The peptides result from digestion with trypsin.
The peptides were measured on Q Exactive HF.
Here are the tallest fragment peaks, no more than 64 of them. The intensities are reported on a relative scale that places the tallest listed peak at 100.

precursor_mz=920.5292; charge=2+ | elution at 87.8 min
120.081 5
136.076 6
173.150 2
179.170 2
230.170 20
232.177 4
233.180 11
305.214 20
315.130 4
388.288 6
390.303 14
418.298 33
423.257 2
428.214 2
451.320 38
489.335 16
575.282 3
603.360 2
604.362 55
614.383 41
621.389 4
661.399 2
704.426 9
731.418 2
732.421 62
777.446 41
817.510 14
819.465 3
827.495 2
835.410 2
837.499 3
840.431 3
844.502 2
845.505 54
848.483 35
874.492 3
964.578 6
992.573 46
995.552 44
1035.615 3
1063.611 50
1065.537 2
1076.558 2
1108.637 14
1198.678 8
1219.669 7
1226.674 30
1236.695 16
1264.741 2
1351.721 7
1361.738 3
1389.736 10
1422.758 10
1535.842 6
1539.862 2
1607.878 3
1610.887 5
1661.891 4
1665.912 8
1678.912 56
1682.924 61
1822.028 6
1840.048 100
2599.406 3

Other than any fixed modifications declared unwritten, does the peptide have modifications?
Yes. To report: a TMTpro tag on the N-terminus and a TMTpro tag on K10.

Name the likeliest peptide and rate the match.
1. [TMTpro]-LADQIFAYYK[TMTpro] - secure

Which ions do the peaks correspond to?
451.320 = y1 | 614.383 = y2 | 777.446 = y3 | 848.483 = y4 | 995.552 = y5 | 1108.637 = y6 | 1236.695 = y7 | 1351.721 = y8 | 1422.758 = y9 | 418.298 = b1 | 489.335 = b2 | 604.362 = b3 | 732.421 = b4 | 845.505 = b5 | 992.573 = b6 | 1063.611 = b7 | 1226.674 = b8 | 1389.736 = b9 | 1219.669 = y7-NH3 | 827.495 = b5-H2O | 390.303 = a1 | 704.426 = a4 | 817.510 = a5 | 964.578 = a6 | 1035.615 = a7 | 1198.678 = a8 | 1361.738 = a9 | 1840.048 = p | 315.130 = internal-ADQ | 428.214 = internal-ADQI | 120.081 = imm(F) | 136.076 = imm(Y) | 305.214 = intact tag